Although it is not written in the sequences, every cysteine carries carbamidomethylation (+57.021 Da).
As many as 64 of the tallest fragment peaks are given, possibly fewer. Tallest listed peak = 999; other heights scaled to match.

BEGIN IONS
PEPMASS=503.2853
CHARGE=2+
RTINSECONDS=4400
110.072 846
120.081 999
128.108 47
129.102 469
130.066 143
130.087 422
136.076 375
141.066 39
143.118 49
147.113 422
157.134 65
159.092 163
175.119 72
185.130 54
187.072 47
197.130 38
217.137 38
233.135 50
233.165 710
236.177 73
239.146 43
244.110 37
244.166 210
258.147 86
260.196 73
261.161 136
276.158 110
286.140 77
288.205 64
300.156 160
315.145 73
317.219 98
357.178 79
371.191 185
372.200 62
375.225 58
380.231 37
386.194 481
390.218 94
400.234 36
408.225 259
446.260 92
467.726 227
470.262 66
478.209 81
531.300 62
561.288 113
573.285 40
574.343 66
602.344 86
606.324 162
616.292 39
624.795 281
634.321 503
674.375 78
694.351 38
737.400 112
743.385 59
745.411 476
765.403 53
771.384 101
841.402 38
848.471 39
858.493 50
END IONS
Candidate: FIAIDAVEK
Confidence in the match: confident, 99%
PTMs: none
Molecular formula: C47H76N10O14
Calculated mass: 1004.5542 Da
Mass error: +1.8 ppm
Intensity explained: 44%
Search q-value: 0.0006
Precursor neutral mass: 1004.556 Da
Fragment matches: 120.08 (F immonium), 233.17 (a2), 745.41 (y7), 129.10 (y1-H2O), 130.09 (y1-NH3), 147.11 (y1), 371.19 (internal AIDA), 300.16 (internal AID), 261.16 (b2), 561.29 (y5), 276.16 (y2), 446.26 (y4), 258.15 (y2-H2O), 674.38 (y6), 286.14 (internal DAV), 375.23 (y3), 858.49 (y8)

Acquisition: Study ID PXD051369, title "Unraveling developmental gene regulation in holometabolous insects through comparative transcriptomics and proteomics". The material is from Bombyx mori. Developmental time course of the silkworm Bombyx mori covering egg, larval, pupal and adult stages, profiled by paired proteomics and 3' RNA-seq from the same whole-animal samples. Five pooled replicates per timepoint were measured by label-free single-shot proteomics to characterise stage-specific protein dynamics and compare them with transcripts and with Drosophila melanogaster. The sample: material: whole animal; time: pupa, day 3 post-pupation; stage: pupa. The protease used was trypsin. Run on Orbitrap Exploris 480, fragmented with HCD.